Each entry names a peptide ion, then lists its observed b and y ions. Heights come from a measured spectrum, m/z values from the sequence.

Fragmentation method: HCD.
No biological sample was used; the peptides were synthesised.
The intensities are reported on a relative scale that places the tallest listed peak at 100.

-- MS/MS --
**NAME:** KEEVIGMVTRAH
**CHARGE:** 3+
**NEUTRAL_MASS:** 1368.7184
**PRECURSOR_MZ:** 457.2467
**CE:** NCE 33
156.077	100% <y1>
227.114	8% <y2>
242.635	5% <y4 2+>
258.145	7% <b2>
292.169	15% <y5 2+>
328.684	1% <b6 2+>
357.689	10% <y6 2+>
383.215	8% <y3>
386.200	8% <y7 2+>
387.187	7% <b3>
442.742	7% <y8 2+>
484.263	70% <y4>
486.256	26% <b4>
492.276	2% <y9 2+>
556.798	2% <y10 2+>
572.313	3% <b10 2+>
583.331	50% <y5>
607.832	1% <b11 2+>
621.319	2% <y11 2+>
656.361	15% <b6>
714.372	14% <y6>
771.393	45% <y7>
787.402	6% <b7>
884.477	9% <y8>
886.470	2% <b8>
983.545	2% <y9>

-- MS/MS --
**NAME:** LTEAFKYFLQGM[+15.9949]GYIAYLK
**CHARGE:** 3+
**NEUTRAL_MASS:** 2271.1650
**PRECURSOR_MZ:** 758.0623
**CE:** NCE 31
147.113	43% <y1>
215.139	89% <b2>
260.197	50% <y2>
344.182	14% <b3>
415.219	20% <b4>
423.260	54% <y3>
427.226	2% <b7 2+>
487.754	10% <y8 2+>
494.297	71% <y4>
562.287	14% <b5>
580.294	9% <y10 2+>
607.381	49% <y5>
636.836	3% <y11 2+>
649.843	2% <b11 2+>
690.382	8% <b6>
770.445	25% <y6>
827.466	92% <y7>
853.445	27% <b7>
855.950	19% <y14 2+>
929.484	23% <y15 2+>
965.003	21% <y16 2+>
974.502	22% <y8>
1000.514	42% <b8>
1006.995	7% <b17 2+>
1029.524	29% <y17 2+>
1031.523	100% <y9>
1063.537	3% <b18 2+>
1080.048	21% <y18 2+>
1113.598	23% <b9>
1159.582	28% <y10>
1241.656	4% <b10>
1272.666	15% <y11>
1419.734	12% <y12>
1582.797	7% <y13>

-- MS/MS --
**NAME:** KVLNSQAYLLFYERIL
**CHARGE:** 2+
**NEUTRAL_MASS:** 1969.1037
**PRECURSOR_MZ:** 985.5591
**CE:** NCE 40
132.102	4% <y1>
228.171	31% <b2>
245.186	9% <y2>
341.255	57% <b3>
401.287	94% <y3>
455.298	10% <b4>
530.330	31% <y4>
542.330	9% <b5>
670.388	4% <b6>
693.393	65% <y5>
741.425	8% <b7>
840.461	100% <y6>
904.489	8% <b8>
953.545	92% <y7>
1017.573	7% <b9>
1066.630	73% <y8>
1229.693	75% <y9>
1300.730	82% <y10>
1428.789	21% <y11>
1515.821	19% <y12>
1629.864	5% <y13>

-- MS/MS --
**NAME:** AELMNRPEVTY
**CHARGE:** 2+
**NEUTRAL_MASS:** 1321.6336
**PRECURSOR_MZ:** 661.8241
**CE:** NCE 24
182.081	40% <y1>
201.087	47% <b2>
283.129	100% <y2>
314.171	37% <b3>
358.181	1% <b6 2+>
382.197	5% <y3>
445.212	7% <b4>
520.763	25% <b9 2+>
559.254	2% <b5>
561.784	28% <y9 2+>
571.287	66% <b10 2+>
608.293	23% <y5>
626.306	2% <y10 2+>
715.356	29% <b6>
764.394	10% <y6>
878.437	36% <y7>
941.451	25% <b8>
1009.477	40% <y8>
1040.519	87% <b9>
1122.561	32% <y9>
1141.567	28% <b10>

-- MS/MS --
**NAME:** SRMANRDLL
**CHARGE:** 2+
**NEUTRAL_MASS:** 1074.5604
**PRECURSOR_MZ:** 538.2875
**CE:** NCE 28
132.102	18% <y1>
244.140	13% <b2>
358.685	11% <b6 2+>
416.198	100% <b7 2+>
472.740	13% <b8 2+>
630.357	8% <y5>
701.394	11% <y6>
832.435	43% <y7>

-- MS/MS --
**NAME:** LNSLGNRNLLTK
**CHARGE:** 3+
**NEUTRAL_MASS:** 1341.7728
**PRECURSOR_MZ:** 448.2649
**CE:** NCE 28
147.113	8% <y1>
228.134	13% <b2>
248.160	13% <y2>
315.166	2% <b3>
361.245	3% <y3>
378.212	1% <b7 2+>
429.761	1% <y7 2+>
458.272	37% <y8 2+>
514.814	13% <y9 2+>
558.330	95% <y10 2+>
598.841	8% <b11 2+>
615.352	100% <y11 2+>
755.416	2% <b7>
915.537	3% <y8>
982.543	5% <b9>
1028.621	1% <y9>

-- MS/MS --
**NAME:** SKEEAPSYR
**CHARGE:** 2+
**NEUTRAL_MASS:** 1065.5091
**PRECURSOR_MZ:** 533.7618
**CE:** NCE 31
175.119	13% <y1>
216.134	23% <b2>
345.177	7% <b3>
490.246	9% <y8 2+>
522.267	33% <y4>
593.304	26% <y5>
722.347	40% <y6>
851.389	100% <y7>

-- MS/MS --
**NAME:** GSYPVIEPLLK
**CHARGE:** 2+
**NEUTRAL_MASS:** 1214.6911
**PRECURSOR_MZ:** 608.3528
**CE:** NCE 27
145.061	1% <b2>
147.113	2% <y1>
260.197	1% <y2>
308.124	2% <b3>
405.177	2% <b4>
406.268	1% <y7 2+>
454.794	100% <y8 2+>
470.334	7% <y4>
504.245	1% <b5>
536.326	17% <y9 2+>
599.376	8% <y5>
617.329	1% <b6>
712.460	18% <y6>
746.372	1% <b7>
811.529	10% <y7>
908.582	47% <y8>
956.509	1% <b9>
1069.593	1% <b10>
1071.645	1% <y9>

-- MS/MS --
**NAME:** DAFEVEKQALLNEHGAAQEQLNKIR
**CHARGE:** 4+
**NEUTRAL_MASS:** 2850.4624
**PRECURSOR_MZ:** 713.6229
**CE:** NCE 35
175.119	53% <y1>
187.071	55% <b2>
208.653	1% <y3 2+>
265.674	10% <y4 2+>
288.203	26% <y2>
322.216	12% <y5 2+>
334.140	61% <b3>
416.298	31% <y3>
450.767	6% <y7 2+>
455.585	21% <y12 3+>
463.182	61% <b4>
474.227	10% <b8 2+>
498.599	3% <y13 3+>
509.746	7% <b9 2+>
514.796	4% <y8 2+>
530.341	100% <y4>
536.613	9% <y14 3+>
550.315	12% <y9 2+>
562.251	19% <b5>
566.288	3% <b10 2+>
574.308	9% <y15 3+>
585.833	9% <y10 2+>
612.003	4% <y16 3+>
614.344	53% <y11 2+>
622.830	2% <b11 2+>
635.682	3% <y17 3+>
643.425	73% <y5>
678.368	5% <y18 3+>
682.873	77% <y12 2+>
691.293	12% <b6>
694.336	2% <b19 3+>
721.066	20% <y19 3+>
744.372	4% <b13 2+>
747.395	16% <y13 2+>
764.080	11% <y20 3+>
771.484	35% <y6>
797.103	8% <y21 3+>
804.416	40% <y14 2+>
812.902	3% <b14 2+>
819.388	7% <b7>
840.117	10% <y22 3+>
841.413	6% <b15 2+>
860.958	34% <y15 2+>
876.931	6% <b16 2+>
889.140	8% <y23 3+>
900.526	25% <y7>
912.450	12% <b17 2+>
917.500	19% <y16 2+>
947.447	10% <b8>
953.019	25% <y17 2+>
976.479	10% <b18 2+>
1017.048	15% <y18 2+>
1018.484	16% <b9>
1028.585	12% <y8>
1041.000	7% <b19 2+>
1081.095	6% <y19 2+>
1099.622	14% <y9>
1131.568	7% <b10>
1145.617	3% <y20 2+>
1170.659	8% <y10>
1227.680	20% <y11>

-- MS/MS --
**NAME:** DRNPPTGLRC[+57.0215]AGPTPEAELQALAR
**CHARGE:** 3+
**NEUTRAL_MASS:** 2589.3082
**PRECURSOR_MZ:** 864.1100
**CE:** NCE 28
175.119	61% <y1>
272.135	38% <b2>
386.178	79% <b3>
504.273	26% <b9 2+>
549.301	35% <y10 2+>
671.420	20% <y6>
747.368	31% <b14 2+>
860.415	41% <b16 2+>
871.500	29% <y8>
960.455	38% <b18 2+>
1054.549	15% <y20 2+>
1081.026	12% <b20 2+>
1097.595	28% <y10>
1103.076	100% <y21 2+>
1116.545	11% <b21 2+>
1160.097	41% <y22 2+>
1173.087	9% <b22 2+>
1208.605	25% <b23 2+>

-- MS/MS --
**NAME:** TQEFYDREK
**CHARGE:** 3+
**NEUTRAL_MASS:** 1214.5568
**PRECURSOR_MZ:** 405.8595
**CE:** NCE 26
147.113	16% <y1>
216.632	6% <y3 2+>
230.114	34% <b2>
274.145	5% <y4 2+>
355.677	23% <y5 2+>
359.156	6% <b3>
429.211	40% <y6 2+>
432.257	16% <y3>
493.733	100% <y7 2+>
506.225	2% <b4>
547.283	21% <y4>
557.762	38% <y8 2+>
710.347	28% <y5>
857.415	10% <y6>

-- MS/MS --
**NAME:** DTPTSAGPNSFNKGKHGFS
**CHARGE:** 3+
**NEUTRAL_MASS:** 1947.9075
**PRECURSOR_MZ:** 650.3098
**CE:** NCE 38
106.050	8% <y1>
217.082	47% <b2>
224.103	12% <y4 2+>
253.118	8% <y2>
310.140	5% <y3>
380.709	3% <y7 2+>
415.182	3% <b4>
437.730	4% <y8 2+>
447.199	100% <y4>
511.264	15% <y9 2+>
554.780	8% <y10 2+>
575.294	12% <y5>
611.802	4% <y11 2+>
632.315	48% <y6>
660.328	54% <y12 2+>
688.839	80% <y13 2+>
724.357	41% <y14 2+>
751.865	4% <b15 2+>
760.410	25% <y7>
767.873	57% <y15 2+>
818.397	47% <y16 2+>
866.924	12% <y17 2+>
874.453	29% <y8>
1021.521	19% <y9>
1108.553	18% <y10>
1222.596	6% <y11>
1319.649	5% <y12>
1376.671	3% <y13>